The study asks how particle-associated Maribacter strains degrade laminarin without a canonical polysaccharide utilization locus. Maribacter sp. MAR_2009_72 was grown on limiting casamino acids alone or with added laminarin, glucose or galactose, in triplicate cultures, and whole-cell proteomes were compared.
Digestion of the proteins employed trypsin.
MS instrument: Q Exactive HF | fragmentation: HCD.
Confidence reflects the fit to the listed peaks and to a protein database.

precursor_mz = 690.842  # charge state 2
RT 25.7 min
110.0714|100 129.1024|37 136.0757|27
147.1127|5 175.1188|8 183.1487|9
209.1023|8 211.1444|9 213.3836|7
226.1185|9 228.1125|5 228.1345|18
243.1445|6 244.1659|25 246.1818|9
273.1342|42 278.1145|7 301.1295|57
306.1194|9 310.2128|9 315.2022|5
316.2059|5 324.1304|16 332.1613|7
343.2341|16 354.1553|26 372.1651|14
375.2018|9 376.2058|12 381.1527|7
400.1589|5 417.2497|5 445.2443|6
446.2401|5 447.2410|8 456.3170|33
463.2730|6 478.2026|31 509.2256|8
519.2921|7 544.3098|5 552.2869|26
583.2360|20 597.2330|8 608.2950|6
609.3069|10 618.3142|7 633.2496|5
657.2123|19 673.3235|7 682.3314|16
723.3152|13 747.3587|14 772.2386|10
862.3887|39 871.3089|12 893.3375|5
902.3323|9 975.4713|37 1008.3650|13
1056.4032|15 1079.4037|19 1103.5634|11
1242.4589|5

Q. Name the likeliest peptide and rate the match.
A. YNKLDENSIER - 99%

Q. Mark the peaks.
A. imm(Y) = 136.0757; y(1) = 175.1188; b(2) = 278.1145; y(3) = 417.2497; b(4) = 519.2921; y(9)^2+ = 552.2869; y(10)^2+ = 609.3069; y(5) = 618.3142; prec-17^2+ = 682.3314; y(6) = 747.3587; y(7) = 862.3887; y(8) = 975.4713; y(9) = 1103.5634

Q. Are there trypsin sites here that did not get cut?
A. The missed-cleavage count is 1, with no cut after K3.